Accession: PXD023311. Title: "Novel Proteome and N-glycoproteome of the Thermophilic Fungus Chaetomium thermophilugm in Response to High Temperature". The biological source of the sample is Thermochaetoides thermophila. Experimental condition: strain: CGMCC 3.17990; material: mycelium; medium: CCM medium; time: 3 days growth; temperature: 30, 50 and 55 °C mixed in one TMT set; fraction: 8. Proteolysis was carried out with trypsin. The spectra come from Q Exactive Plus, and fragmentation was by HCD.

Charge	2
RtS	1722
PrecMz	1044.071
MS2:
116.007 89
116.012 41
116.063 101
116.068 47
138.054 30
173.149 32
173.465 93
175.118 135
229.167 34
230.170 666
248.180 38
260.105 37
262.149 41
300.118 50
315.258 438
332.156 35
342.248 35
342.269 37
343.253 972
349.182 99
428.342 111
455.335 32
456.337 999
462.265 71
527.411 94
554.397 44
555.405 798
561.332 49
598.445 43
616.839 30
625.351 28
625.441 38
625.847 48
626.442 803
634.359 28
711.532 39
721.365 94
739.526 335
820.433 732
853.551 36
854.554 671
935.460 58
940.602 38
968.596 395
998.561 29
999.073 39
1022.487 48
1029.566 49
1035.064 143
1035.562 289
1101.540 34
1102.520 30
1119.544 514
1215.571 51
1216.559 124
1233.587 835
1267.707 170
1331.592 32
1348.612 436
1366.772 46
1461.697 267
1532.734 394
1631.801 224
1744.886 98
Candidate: [+229.1629]-IIVAIDNPSDVC[+57.0215]VISSR
Estimated probability: 99%
Close rivals: none
Mods: a TMT 6/10/11-plex tag on the N-terminus and carbamidomethylation on C12
Formula: C87[13C]4H156N23[15N]O29S
Explained intensity: 92%
From protein: Small ribosomal subunit protein uS2 (RPS0, G0RYF9)
Taxon: Chaetomium thermophilum
Order not fixed by the main ion series: none
Ion assignments:
175.12  y1+
230.17  cleaved tag
260.11  VC[+57.0215] internal
262.15  y2+
300.12  PSD internal
315.26  a1+
332.16  y3-NH3+
343.25  b1+
349.18  y3+
428.34  a2+
456.34  b2+
462.27  y4+
527.41  a3+
555.41  b3+
561.33  y5+
598.45  a4+
626.44  b4+
711.53  a5+
721.37  y6+
739.53  b5+
820.43  y7+
854.55  b6+
935.46  y8+
940.60  a7+
968.60  b7+
1022.49  y9+
1035.06  p-H2O++
1035.56  p-NH3++
1101.54  y10-H2O+
1102.52  y10-NH3+
1119.54  y10+
1215.57  y11-H2O+
1216.56  y11-NH3+
1233.59  y11+
1267.71  b10+
1331.59  y12-NH3+
1348.61  y12+
1366.77  b11+
1461.70  y13+
1532.73  y14+
1631.80  y15+
1744.89  y16+